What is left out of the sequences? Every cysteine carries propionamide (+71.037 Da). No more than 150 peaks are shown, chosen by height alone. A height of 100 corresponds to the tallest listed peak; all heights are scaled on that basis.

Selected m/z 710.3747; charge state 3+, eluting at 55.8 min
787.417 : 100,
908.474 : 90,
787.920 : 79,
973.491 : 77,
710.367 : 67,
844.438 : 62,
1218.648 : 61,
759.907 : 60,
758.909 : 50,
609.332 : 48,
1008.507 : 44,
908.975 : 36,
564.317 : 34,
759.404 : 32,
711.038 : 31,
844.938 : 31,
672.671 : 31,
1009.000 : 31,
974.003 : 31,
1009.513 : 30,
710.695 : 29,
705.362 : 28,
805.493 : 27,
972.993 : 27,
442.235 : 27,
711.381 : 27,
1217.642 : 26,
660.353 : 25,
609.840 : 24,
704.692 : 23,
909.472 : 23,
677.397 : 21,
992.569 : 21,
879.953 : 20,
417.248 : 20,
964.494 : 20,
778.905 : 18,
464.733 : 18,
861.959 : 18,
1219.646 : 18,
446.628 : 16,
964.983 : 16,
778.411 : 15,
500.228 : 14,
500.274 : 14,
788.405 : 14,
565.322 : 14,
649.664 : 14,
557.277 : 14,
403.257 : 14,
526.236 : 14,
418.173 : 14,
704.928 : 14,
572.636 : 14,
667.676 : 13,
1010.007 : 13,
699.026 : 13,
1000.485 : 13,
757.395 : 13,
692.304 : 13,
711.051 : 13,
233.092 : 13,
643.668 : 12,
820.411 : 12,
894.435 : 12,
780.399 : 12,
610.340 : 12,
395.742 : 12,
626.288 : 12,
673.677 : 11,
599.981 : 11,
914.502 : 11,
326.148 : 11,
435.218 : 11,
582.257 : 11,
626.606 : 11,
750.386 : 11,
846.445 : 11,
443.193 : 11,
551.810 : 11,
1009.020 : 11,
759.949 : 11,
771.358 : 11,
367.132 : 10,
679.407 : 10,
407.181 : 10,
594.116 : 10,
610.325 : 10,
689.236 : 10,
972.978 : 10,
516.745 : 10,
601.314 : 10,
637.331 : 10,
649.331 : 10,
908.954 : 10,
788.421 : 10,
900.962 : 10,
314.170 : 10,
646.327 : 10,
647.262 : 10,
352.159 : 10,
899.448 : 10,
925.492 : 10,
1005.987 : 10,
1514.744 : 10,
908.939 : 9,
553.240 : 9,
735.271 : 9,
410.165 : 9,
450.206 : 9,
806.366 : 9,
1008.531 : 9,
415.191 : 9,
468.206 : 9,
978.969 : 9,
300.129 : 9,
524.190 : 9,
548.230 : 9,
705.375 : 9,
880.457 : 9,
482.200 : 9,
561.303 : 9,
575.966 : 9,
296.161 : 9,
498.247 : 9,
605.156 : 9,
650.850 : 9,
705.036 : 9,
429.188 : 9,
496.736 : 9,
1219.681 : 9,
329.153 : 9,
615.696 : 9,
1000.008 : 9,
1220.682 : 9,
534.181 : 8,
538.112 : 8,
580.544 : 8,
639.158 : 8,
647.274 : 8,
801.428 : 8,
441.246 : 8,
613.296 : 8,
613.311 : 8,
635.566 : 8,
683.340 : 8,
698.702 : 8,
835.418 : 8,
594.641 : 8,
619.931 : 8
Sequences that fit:
1) IAEGANGPTTPEADKIFLER, high, 99%
Modified residues: none | Molecular formula: C93H149N25O32 | Calculated monoisotopic mass: 2128.0800 Da | Matched intensity: 45% | Bonds covered: 12 of 19 | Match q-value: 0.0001 | Measured neutral mass: 2128.102 Da | Stretches of unproven order: P8-T10, P11-D14, L18-R20
Peaks accounted for: 787.417 [y14^2+]; 908.474 [y17^2+]; 787.920 [y14^2+ isotope]; 710.367 [parent^3+]; 844.438 [y15^2+]; 758.909 [y13^2+]; 609.332 [y10^2+]; 1008.507 [y19^2+]; 908.975 [y17^2+ isotope]; 564.317 [y4]; 759.404 [y13^2+ isotope]; 844.938 [y15^2+ isotope]; 672.671 [y19^3+]; 1009.000 [y19^2+ isotope]; 710.695 [parent^3+ isotope]; 805.493 [y6]; 972.993 [y18^2+]; 442.235 [b5]; 1217.642 [y10]; 704.692 [parent-17^3+]; 909.472 [y17^2+ 2nd isotope]; 677.397 [y5]; 879.953 [y16^2+]; 417.248 [y3]; 964.494 [y18-17^2+]; 778.905 [y14-17^2+]; 778.411 [y14-18^2+]; 565.322 [y4 isotope]; 403.257 [y6^2+]; 894.435 [b10-18]; 750.386 [y13-17^2+]; 551.810 [y9-18^2+]; 788.421 [y14^2+ 2nd isotope]; 314.170 [b3]; 899.448 [y17-18^2+]; 300.129 [internal GANG]; 880.457 [y16^2+ isotope]; 296.161 [b3-18]; 650.850 [y11-18^2+]; 1000.008 [y19-17^2+]; 613.296 [b7]; 835.418 [y15-18^2+]

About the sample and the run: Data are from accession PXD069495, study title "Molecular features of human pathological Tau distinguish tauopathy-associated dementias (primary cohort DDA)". Derived from Homo sapiens. Conditions of this sample: material: cerebral cortex; clinical group: Alzheimer disease; extract: sarkosyl-insoluble fraction. Digestion protease: trypsin. Source instrument: timsTOF Pro.